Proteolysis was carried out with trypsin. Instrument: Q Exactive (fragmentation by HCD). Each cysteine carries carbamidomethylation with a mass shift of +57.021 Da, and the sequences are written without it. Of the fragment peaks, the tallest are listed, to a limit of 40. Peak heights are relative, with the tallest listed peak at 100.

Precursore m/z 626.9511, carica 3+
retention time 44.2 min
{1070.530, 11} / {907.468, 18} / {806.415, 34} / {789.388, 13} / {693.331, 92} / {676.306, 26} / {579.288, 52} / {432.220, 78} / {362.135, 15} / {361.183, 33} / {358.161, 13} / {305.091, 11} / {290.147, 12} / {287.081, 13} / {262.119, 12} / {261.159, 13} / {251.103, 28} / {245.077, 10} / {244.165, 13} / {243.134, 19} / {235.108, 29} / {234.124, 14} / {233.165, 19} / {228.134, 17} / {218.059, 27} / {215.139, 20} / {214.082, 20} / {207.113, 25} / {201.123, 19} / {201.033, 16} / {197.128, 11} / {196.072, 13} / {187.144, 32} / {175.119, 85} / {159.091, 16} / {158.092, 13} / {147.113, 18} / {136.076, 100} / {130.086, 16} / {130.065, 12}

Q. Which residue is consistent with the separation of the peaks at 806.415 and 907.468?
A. Between the peaks lies a gap of 101.053, matching threonine (T), for which the residue mass is 101.048.

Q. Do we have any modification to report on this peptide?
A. No modification to report.

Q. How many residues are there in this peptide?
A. Its length is 16 residues.

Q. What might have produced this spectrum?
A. GCSFLEDYTLNFAADR
Conf.: 0.99

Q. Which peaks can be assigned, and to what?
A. 175.119 y1 +R | 290.147 y2 +D | 361.183 y3 +A | 432.220 y4 +A | 579.288 y5 +F | 693.331 y6 +N | 806.415 y7 +L | 907.468 y8 +T | 1070.530 y9 +Y | 218.059 b2 +GC | 305.091 b3 +S | 158.092 y1-NH3 | 676.306 y6-NH3 | 789.388 y7-NH3 | 287.081 b3-H2O | 187.144 int TL-CO | 197.128 int TL-H2O | 207.113 int SF-CO | 215.139 int TL | 228.134 int LN | 233.165 int FL-CO | 234.124 int NF-CO | 235.108 int SF | 243.134 int LE | 245.077 int ED | 261.159 int FL | 262.119 int NF | 358.161 int LED | 136.076 immonium Y

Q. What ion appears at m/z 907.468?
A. At m/z 907.468: y8, corresponding to the last 8 residues (TLNFAADR), charge 1+.

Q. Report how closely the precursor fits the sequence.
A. From the calculated m/z, 626.9491, an error of +3.2 ppm follows.

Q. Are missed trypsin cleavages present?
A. Count: 0.